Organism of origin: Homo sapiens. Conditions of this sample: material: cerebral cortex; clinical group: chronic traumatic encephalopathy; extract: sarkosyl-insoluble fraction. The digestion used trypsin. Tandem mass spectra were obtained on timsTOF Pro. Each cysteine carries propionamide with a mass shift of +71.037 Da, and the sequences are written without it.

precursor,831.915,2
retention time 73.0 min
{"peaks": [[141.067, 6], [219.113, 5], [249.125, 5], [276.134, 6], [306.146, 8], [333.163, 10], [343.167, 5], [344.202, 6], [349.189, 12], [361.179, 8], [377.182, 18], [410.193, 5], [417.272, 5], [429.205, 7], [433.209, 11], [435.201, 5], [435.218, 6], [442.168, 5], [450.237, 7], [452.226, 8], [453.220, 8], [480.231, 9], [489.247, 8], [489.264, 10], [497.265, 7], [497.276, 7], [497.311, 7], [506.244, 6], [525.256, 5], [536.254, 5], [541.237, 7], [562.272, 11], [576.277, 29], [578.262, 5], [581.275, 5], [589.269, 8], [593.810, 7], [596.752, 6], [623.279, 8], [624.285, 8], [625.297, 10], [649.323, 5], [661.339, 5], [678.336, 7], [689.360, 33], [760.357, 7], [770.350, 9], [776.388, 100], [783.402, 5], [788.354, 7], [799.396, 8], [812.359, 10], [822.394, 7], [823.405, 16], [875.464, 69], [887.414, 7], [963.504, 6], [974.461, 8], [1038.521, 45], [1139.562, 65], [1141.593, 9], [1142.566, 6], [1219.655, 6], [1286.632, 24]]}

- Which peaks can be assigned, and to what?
  m/z 361.179: y3+
m/z 489.247: y4+
m/z 576.277: y5+
m/z 689.360: y6+
m/z 776.388: y7+
m/z 875.464: y8+
m/z 1038.521: y9+
m/z 1139.562: y10+
m/z 1286.632: y11+
m/z 377.182: b4+
m/z 625.297: b6+
m/z 788.354: b7+
m/z 887.414: b8+
m/z 974.461: b9+
m/z 343.167: y3-H2O+
m/z 141.067: b2-H2O+
m/z 506.244: b5-H2O+
m/z 770.350: b7-H2O+
m/z 349.189: a4+
m/z 823.405: p-NH3++
m/z 219.113: internal AF
m/z 249.125: internal FT
m/z 306.146: internal SAF

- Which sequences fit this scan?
  ASAFFTYVSLSQEGR
Confidence: 0.99